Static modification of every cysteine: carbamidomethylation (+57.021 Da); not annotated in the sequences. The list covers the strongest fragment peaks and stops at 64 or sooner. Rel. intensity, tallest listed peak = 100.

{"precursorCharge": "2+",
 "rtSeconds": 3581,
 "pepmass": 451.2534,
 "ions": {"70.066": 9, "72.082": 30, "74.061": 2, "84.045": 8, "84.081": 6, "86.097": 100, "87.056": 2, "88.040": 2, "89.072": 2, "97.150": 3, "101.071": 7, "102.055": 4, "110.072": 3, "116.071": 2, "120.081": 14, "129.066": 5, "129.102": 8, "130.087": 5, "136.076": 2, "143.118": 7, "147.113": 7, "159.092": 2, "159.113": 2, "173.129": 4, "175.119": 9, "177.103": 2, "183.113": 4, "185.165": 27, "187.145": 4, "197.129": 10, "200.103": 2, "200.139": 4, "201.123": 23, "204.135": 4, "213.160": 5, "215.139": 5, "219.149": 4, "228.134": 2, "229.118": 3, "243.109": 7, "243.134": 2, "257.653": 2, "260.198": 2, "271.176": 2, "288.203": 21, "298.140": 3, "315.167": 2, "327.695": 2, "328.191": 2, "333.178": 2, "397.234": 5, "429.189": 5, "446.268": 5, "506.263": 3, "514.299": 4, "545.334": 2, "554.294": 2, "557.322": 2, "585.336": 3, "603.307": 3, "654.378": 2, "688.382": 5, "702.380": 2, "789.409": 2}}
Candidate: DIQVLEGK
Certainty: 0.99
Modified residues: none; Mass error: +0.7 ppm; Intensity explained: 61%; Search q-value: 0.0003; Order not fixed by the main ion series: D1-I2
Peak annotations:
imm. L/I: 86.097
imm. V: 72.082
int. VL-CO: 185.165
a2: 201.123
y1-H2O: 129.102
imm. E-H2O: 84.045
y1: 147.113
imm. Q: 101.071
imm. K-NH3: 84.081
int. LE-CO: 215.139
int. VL: 213.160
y1-NH3: 130.087
y4: 446.268
int. QV-CO: 200.139
y2: 204.135
imm. E: 102.055
b2: 229.118
y3-H2O: 315.167
y3: 333.178
a1: 88.040
int. QV: 228.134
y5: 545.334
y6-H2O²⁺: 328.191
int. LE: 243.134

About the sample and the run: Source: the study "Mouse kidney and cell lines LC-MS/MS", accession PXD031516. The biological material was derived from Mus musculus. Recorded for this sample: genotype: wild type. The digestion used trypsin. Dissociation method: HCD.